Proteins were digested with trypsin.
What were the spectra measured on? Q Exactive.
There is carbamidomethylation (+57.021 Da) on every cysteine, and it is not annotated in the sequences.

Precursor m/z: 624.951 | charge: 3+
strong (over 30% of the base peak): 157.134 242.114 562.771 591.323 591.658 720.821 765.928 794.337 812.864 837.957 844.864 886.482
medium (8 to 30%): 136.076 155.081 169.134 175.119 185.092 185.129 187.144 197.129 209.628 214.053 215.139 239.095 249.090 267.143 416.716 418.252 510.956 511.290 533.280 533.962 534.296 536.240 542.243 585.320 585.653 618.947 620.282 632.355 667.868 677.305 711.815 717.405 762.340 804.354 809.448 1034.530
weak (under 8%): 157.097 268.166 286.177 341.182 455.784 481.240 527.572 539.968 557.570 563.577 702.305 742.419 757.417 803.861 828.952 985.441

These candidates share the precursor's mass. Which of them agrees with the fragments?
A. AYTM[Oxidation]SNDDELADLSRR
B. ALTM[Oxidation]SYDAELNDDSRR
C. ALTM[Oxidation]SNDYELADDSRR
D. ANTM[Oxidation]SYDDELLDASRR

Choose C, ALTM[Oxidation]SNDYELADDSRR. Count of matched b and y ions: 4 for A, 12 for B, 15 for C and 4 for D.

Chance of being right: 0.99
Assignments:
* 720.821 = y12++
* 157.134 = a2
* 812.864 = y14-CH4SO++
* 562.771 = y9++
* 844.864 = y14++
* 794.337 = y13++
* 762.340 = y13-CH4SO++
* 185.129 = b2
* 677.305 = y11++
* 175.119 = y1
* 418.252 = y3
* 711.815 = y12-H2O++
* 533.280 = y4
* 620.282 = y10++
* 416.716 = y7++
* 136.076 = immonium Y
* 209.628 = y3++
* 618.947 = p-H2O+++
* 267.143 = y4++
* 286.177 = b3
* 268.166 = b3-H2O
* 481.240 = y8++
* 563.577 = y14+++